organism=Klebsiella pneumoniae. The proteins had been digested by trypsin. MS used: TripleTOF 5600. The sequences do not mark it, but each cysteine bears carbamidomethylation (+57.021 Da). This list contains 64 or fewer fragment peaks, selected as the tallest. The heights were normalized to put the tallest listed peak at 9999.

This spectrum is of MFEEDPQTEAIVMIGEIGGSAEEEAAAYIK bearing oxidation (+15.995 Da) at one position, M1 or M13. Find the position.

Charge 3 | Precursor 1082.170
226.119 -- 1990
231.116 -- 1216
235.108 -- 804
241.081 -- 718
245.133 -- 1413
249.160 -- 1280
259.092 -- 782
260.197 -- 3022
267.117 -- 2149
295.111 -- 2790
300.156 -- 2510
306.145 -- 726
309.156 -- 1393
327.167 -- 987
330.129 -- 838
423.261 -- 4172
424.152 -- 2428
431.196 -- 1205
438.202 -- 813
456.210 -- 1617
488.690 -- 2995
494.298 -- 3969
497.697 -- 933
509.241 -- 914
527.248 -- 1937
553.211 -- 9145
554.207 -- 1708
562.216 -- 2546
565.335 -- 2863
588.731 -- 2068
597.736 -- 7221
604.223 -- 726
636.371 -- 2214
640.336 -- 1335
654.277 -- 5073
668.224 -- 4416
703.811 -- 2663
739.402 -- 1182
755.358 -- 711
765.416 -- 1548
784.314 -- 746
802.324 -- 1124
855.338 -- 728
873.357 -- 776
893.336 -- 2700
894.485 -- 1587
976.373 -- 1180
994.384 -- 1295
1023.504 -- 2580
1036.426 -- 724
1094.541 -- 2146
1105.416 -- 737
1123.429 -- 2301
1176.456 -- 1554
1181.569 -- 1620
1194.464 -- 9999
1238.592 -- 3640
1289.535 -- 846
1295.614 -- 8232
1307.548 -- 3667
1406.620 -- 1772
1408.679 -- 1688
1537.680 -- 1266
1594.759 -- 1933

Evidence: b5 at 668.224, b10 at 1194.464 and b11 at 1307.548. Fits M1. Does not fit M13. M1 carries the modification: M[+15.9949]FEEDPQTEAIVMIGEIGGSAEEEAAAYIK.

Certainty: 99%
Labelled peaks: 226.119: int PQ, 231.116: int VM, 235.108: int AY, 241.081: int EE-H2O, 245.133: int MI, 259.092: int EE, 260.197: y2, 267.117: a2, 295.111: b2, 300.156: int IGE, 306.145: int AAY, 309.156: int PQT-H2O, 327.167: int PQT, 330.129: int AEE, 423.261: y3, 424.152: b3, 431.196: int MIGE, 456.210: int PQTE, 494.298: y4, 527.248: int PQTEA, 565.335: y5, 604.223: b5-CH4SO, 636.371: y6, 640.336: int PQTEAI, 668.224: b5, 765.416: y7, 893.336: b7, 976.373: b8-H2O, 994.384: b8, 1023.504: y9, 1094.541: y10, 1105.416: b9-H2O, 1123.429: b9, 1176.456: b10-H2O, 1181.569: y11, 1194.464: b10, 1238.592: y12, 1289.535: b11-H2O, 1295.614: y13, 1307.548: b11, 1406.620: b12, 1594.759: y16